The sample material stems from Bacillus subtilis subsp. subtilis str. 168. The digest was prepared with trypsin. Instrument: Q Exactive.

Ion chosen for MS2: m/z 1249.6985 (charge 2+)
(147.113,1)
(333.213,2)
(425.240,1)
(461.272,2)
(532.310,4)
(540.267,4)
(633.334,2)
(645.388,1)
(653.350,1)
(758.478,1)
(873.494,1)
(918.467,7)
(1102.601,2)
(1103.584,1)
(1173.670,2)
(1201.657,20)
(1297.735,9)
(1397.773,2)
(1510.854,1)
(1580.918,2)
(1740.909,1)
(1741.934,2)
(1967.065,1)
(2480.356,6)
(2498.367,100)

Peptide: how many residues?
The peptide has 23 residues.

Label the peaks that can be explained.
y1+ (147.11), y3+ (333.21), y4+ (461.27), y5+ (532.31), y6+ (645.39), y7+ (758.48), y8+ (873.49), y12+ (1297.74), y15+ (1580.92), b5+ (633.33), b8+ (918.47), b10+ (1102.60), b11+ (1201.66), b13+ (1397.77), b14+ (1510.85), b16+ (1740.91), b18+ (1967.07), PVLD internal (425.24), PVLDD internal (540.27), PVLDDI internal (653.35)

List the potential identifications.
RFSIEGLDALVPVLDDIIAQSVK
Probability correct: 99%

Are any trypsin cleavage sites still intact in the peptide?
n = 1; after R1.

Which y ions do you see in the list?
y1, y3, y4, y5, y6, y7, y8, y12 and y15.

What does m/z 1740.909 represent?
m/z 1740.909 is b16+: the first 16 residues (RFSIEGLDALVPVLDD), charge 1+.

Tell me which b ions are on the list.
b5, b8, b10, b11, b13, b14, b16 and b18.